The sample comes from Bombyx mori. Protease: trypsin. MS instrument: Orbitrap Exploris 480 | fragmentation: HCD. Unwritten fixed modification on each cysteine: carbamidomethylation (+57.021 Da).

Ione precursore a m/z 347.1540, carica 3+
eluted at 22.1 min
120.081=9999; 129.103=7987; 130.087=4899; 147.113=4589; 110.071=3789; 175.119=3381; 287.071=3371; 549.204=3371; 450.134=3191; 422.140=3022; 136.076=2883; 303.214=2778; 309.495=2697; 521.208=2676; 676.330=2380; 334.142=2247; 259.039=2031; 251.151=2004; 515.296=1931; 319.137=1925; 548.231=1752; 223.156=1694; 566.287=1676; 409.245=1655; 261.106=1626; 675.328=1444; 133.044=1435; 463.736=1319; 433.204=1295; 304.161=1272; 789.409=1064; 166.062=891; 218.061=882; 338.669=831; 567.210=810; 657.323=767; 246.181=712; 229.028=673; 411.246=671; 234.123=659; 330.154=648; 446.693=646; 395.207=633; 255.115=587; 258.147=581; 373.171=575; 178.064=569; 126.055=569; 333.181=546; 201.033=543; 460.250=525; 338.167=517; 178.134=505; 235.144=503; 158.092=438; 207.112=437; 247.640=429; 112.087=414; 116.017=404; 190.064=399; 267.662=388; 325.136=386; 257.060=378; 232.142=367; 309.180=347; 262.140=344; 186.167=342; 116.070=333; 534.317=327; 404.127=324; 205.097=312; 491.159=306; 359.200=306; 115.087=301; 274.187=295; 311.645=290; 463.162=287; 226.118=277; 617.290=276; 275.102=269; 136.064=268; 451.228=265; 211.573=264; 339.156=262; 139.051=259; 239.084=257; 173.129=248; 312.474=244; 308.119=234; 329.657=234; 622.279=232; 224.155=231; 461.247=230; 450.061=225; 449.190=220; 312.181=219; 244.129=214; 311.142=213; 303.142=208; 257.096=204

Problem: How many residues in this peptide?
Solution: 8 residues long.

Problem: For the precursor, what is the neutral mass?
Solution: Take the m/z, subtract 1.00728, multiply what remains by 3, and you get 1038.440 Da.

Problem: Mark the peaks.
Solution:
| m/z | ion |
|---|---|
| 175.119 | y1 +R |
| 303.214 | y2 +K |
| 515.296 | y4 +PD |
| 675.328 | y5 +C |
| 338.167 | y5²⁺ |
| 446.693 | y7²⁺ +GC |
| 205.097 | b2 +FG |
| 158.092 | y1-NH3 |
| 657.323 | y5-H2O |
| 329.657 | y5-NH3²⁺ |
| 112.087 | imm R-NH3 |
| 120.081 | imm F |
| 133.044 | imm C(cam) |

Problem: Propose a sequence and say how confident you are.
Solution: FGCCPDKR
Reliability: almost certain
Probable second peptide in the scan: LHLKDEER (3+), giving b2 251.151, y2 304.161, y3 433.204, y4 548.231, y5 676.330, y6 789.409